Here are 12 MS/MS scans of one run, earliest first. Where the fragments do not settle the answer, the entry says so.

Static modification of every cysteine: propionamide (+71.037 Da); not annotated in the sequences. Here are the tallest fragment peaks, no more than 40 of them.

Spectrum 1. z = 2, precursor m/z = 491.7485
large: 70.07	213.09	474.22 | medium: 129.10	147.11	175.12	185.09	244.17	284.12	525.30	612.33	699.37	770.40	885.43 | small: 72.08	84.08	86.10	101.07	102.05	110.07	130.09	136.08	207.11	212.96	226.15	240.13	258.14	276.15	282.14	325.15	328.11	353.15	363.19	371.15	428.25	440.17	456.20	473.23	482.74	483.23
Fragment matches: {"70.07": "P immonium", "213.09": "b(2)", "525.30": "y(5)", "885.43": "y(9)", "185.09": "a(2)", "770.40": "y(8)", "244.17": "y(2)", "284.12": "b(3)", "147.11": "y(1)", "129.10": "y(1)-H2O", "612.33": "y(6)", "699.37": "y(7)", "84.08": "K-NH3 immonium", "282.14": "internal-SPP", "482.74": "parent-H2O^2", "353.15": "b(4)-H2O", "371.15": "b(4)", "226.15": "y(2)-H2O", "428.25": "y(4)", "130.09": "y(1)-NH3", "440.17": "b(5)-H2O", "483.23": "parent-NH3^2"}
Best candidate: PDASSPPSPK, 99%
PTMs: none
Precursor mass error: +5.8 ppm
Protein: Calnexin (CANX, A7Z066)
Protein's organism: Bos taurus
Measured neutral mass: 981.482 Da

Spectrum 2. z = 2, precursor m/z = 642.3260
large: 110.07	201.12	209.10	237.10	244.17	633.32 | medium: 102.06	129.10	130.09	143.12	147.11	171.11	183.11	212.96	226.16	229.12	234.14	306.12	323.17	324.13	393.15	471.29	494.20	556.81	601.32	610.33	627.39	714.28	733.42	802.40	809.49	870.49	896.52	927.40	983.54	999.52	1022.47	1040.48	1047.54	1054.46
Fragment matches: {"244.17": "y(2)", "110.07": "H immonium", "237.10": "b(2)", "633.32": "parent-H2O^2", "209.10": "a(2)", "147.11": "y(1)", "129.10": "y(1)-H2O", "927.40": "b(9)", "610.33": "parent-CH4SO^2", "226.16": "y(2)-H2O", "627.39": "y(6)", "809.49": "y(8)-CH4SO", "714.28": "b(7)", "130.09": "y(1)-NH3", "393.15": "b(4)-H2O", "471.29": "y(4)", "1022.47": "b(10)-H2O", "306.12": "b(3)-H2O", "1040.48": "b(10)", "896.52": "y(9)-CH4SO", "324.13": "b(3)", "494.20": "b(5)-CH4SO"}
Best candidate: (+27.99)-AHSSM(+15.99)VGVNLPK, 90%
PTMs: formylation on the N-terminus and oxidation on M5
Precursor mass error: +2.7 ppm
Protein: Phosphoglycerate kinase 1 (PGK1, Q3T0P6)
Protein's organism: Bos taurus
Measured neutral mass: 1282.637 Da

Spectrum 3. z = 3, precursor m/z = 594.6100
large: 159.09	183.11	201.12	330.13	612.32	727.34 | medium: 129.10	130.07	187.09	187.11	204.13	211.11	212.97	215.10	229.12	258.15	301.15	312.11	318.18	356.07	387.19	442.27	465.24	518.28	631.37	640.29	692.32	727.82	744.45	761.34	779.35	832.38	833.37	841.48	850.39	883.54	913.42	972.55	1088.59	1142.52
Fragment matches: {"159.09": "W immonium", "727.34": "y(6)", "201.12": "a(2)", "612.32": "y(5)", "465.24": "y(4)", "187.11": "y(2)-NH3", "850.39": "b(8)-H2O", "204.13": "y(2)", "779.35": "b(7)-H2O", "913.42": "y(7)", "318.18": "y(3)", "129.10": "y(1)-H2O", "640.29": "y(11)^2", "301.15": "y(3)-NH3", "229.12": "b(2)", "692.32": "b(6)-H2O", "312.11": "internal-CH", "1142.52": "y(10)", "211.11": "b(2)-H2O"}
Best candidate: EVVCHASAWDFFNGK as its M+1 isotope, 99%
PTMs: only the fixed ones
Protein: Angiotensin-converting enzyme (ACE, P12820)
Protein's organism: Bos taurus
Measured neutral mass: 1780.808 Da (M+1 peak)

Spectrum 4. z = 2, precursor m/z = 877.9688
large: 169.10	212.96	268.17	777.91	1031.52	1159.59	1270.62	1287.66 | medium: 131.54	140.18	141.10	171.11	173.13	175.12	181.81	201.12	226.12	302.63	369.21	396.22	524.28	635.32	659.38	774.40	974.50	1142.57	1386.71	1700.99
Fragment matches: {"777.91": "y(14)^2", "169.10": "internal-PA", "1031.52": "y(9)", "268.17": "internal-PAV", "1287.66": "y(11)", "1270.62": "y(11)-NH3", "1159.59": "y(10)", "175.12": "y(1)", "201.12": "b(2)", "396.22": "internal-PAVQ", "1386.71": "y(12)", "369.21": "b(4)", "1142.57": "y(10)-NH3", "141.10": "internal-PA-CO", "659.38": "y(5)", "774.40": "y(6)", "974.50": "y(8)", "171.11": "internal-AV", "173.13": "a(2)", "635.32": "y(11)-H2O^2"}
Best candidate: SLPAVQQGSLDE(+14.02)DLIR, 80% or SLPAVQQGSLDED(+14.02)LIR, 10% or none of these, 10%
Protein: Ubiquitin-like modifier-activating enzyme 1 (UBA1, A3KMV5)
Protein's organism: Bos taurus
Measured neutral mass: 1753.923 Da

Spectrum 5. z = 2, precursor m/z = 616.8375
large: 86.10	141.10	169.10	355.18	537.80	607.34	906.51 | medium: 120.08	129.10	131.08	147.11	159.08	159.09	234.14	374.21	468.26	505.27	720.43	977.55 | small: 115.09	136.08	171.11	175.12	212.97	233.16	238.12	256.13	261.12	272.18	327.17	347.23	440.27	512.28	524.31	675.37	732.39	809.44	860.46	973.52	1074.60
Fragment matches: {"607.34": "y(5)", "169.10": "internal-PA", "537.80": "y(9)^2", "86.10": "L/I immonium", "906.51": "y(7)", "141.10": "internal-PA-CO", "355.18": "internal-PAW", "720.43": "y(6)", "977.55": "y(8)", "159.09": "W immonium", "131.08": "a(2)", "129.10": "y(1)-H2O", "159.08": "b(2)", "234.14": "y(2)", "468.26": "internal-PAWI", "374.21": "internal-IPY", "147.11": "y(1)", "347.23": "y(3)", "238.12": "b(3)-H2O", "136.08": "Y immonium", "1074.60": "y(9)", "261.12": "internal-PY", "327.17": "b(4)", "256.13": "b(3)"}
Best candidate: GTPAWIPYLSK, 99%
PTMs: none
Precursor mass error: +0.3 ppm
Protein: Aldehyde dehydrogenase family 16 member A1 (ALDH16A1, A6QR56)
Protein's organism: Bos taurus
Measured neutral mass: 1231.660 Da

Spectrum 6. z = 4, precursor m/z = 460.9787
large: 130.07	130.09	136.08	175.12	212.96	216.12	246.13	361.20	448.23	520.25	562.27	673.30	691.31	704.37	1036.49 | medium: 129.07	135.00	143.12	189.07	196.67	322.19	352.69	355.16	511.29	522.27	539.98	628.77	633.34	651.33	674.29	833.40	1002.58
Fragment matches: {"562.27": "y(4)", "691.31": "y(5)", "704.37": "b(7)-H2O", "175.12": "y(1)", "673.30": "y(5)-H2O", "448.23": "y(3)", "361.20": "y(2)", "1036.49": "b(10)", "520.25": "b(5)-H2O", "833.40": "b(15)^2", "352.69": "b(7)-H2O^2", "674.29": "y(5)-NH3", "633.34": "b(6)-H2O", "322.19": "internal-LAH"}
Best candidate: ESLAHLAEQGLENSWR as its M+1 isotope, 85% or none of these, 15%
PTMs: none
Protein: Alanine--glyoxylate aminotransferase (AGXT, A7MBF1)
Protein's organism: Bos taurus
Measured neutral mass: 1839.886 Da (M+1 peak)

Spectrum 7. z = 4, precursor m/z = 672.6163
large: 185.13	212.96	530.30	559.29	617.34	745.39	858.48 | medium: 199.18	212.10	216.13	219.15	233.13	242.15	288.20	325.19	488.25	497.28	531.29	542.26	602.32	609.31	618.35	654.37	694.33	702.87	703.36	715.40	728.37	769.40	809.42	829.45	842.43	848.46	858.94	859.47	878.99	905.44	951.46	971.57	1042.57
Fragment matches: {"745.39": "y(7)", "617.34": "y(6)", "530.30": "y(5)", "858.48": "y(8)", "185.13": "b(2)", "858.94": "b(17)^2", "728.37": "y(7)-NH3", "242.15": "internal-LQ", "694.33": "b(14)-NH3^2", "216.13": "internal-SK", "848.46": "b(9)-NH3", "497.28": "b(10)^2", "702.87": "b(14)^2", "971.57": "y(9)"}
Best candidate: IAVSKPN(+0.98)GPQPQADLQALLQSGAQVR, 70% or IAVSKPNGPQPQ(+0.98)ADLQALLQSGAQVR, 10% or IAVSKPNGPQ(+0.98)PQADLQALLQSGAQVR, 5% or none of these, 15%
Protein: 5'-3' exonuclease PLD3 (PLD3, Q2KJJ8)
Protein's organism: Bos taurus
Measured neutral mass: 2686.436 Da

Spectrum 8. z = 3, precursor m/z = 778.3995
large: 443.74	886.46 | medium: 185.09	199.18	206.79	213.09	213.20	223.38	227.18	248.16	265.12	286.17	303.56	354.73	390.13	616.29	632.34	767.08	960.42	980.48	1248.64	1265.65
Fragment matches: {"886.46": "b(8)", "443.74": "y(8)^2", "199.18": "a(2)", "227.18": "b(2)"}
Best candidate: ILSVIGECLDQFGPGCVGVQR as its M+1 isotope, 60% or none of these, 40%
Measured neutral mass: 2332.177 Da (M+1 peak)

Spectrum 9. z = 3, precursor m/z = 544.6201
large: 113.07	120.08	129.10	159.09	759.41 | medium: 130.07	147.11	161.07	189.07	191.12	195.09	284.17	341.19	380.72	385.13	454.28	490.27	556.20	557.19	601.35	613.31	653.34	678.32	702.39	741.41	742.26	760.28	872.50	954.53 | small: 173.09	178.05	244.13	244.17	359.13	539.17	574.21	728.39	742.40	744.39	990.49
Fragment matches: {"120.08": "F immonium", "129.10": "y(1)-H2O", "161.07": "a(2)", "189.07": "b(2)", "147.11": "y(1)", "678.32": "b(6)", "490.27": "internal-VDKF", "954.53": "y(8)", "728.39": "y(6)"}
Best candidate: GMVDKFP(+15.99)LFTAVYK, 35% or none of these, 65%
Measured neutral mass: 1630.838 Da

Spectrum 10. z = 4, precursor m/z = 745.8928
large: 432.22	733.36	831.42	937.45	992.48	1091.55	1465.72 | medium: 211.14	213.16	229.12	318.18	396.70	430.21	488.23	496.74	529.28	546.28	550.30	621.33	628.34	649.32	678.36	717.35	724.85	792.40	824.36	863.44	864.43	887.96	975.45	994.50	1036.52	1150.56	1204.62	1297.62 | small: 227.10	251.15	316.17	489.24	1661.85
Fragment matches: nothing assigned
Best candidate: not identified
Measured neutral mass: 2979.542 Da

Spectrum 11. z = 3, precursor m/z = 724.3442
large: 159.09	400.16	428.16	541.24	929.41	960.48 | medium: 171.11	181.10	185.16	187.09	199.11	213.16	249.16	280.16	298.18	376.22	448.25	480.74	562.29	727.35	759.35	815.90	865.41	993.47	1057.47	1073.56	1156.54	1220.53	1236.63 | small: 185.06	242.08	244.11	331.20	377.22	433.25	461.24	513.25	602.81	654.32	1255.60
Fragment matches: {"428.16": "b(4)", "159.09": "W immonium", "400.16": "a(4)", "929.41": "y(8)", "541.24": "b(5)", "759.35": "y(13)^2", "865.41": "y(8)-CH4SO", "1220.53": "y(10)", "280.16": "internal-PTV-H2O", "181.10": "internal-PT-H2O", "1057.47": "y(9)", "1156.54": "y(10)-CH4SO", "993.47": "y(9)-CH4SO", "298.18": "internal-PTV", "199.11": "internal-PT", "562.29": "y(5)", "727.35": "y(13)-CH4SO^2", "448.25": "y(4)", "815.90": "y(14)^2", "171.11": "internal-PT-CO", "377.22": "y(3)", "1255.60": "y(11)-CH4SO", "513.25": "a(5)", "654.32": "b(6)", "461.24": "internal-PTVY", "185.06": "b(2)", "242.08": "b(3)"}
Best candidate: SN(-17.03)GWILPTVYQGM(+15.99)YNATTR, 70% or none of these, 30%
Measured neutral mass: 2170.011 Da

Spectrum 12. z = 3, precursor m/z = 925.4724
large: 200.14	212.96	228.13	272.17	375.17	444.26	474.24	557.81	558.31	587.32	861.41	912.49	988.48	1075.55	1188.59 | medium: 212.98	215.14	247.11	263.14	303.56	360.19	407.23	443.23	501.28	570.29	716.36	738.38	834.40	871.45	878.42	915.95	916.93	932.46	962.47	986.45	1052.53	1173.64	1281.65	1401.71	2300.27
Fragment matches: {"474.24": "b(4)", "375.17": "b(3)", "444.26": "y(3)-H2O", "200.14": "a(2)", "587.32": "b(5)", "1188.59": "y(9)", "988.48": "y(7)", "228.13": "b(2)", "1075.55": "b(9)", "912.49": "b(8)", "360.19": "internal-IM(+15.99)V", "247.11": "internal-M(+15.99)V", "1401.71": "y(12)", "738.38": "y(5)", "716.36": "internal-PDLYLN", "570.29": "b(5)-NH3"}
Best candidate: NIM(+15.99)VIPDLYLNAGGVTVSYFEW(+15.99)LK, 35% or none of these, 65%
Measured neutral mass: 2773.395 Da

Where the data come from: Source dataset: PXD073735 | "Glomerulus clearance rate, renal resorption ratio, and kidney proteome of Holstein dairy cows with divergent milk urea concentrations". Organism: Bos taurus. Sample conditions: strain: German Holstein; material: kidney cortex and medulla; medium: total mixed ration, 15% crude protein. Proteolysis was carried out with trypsin. The instrument used was Q Exactive HF.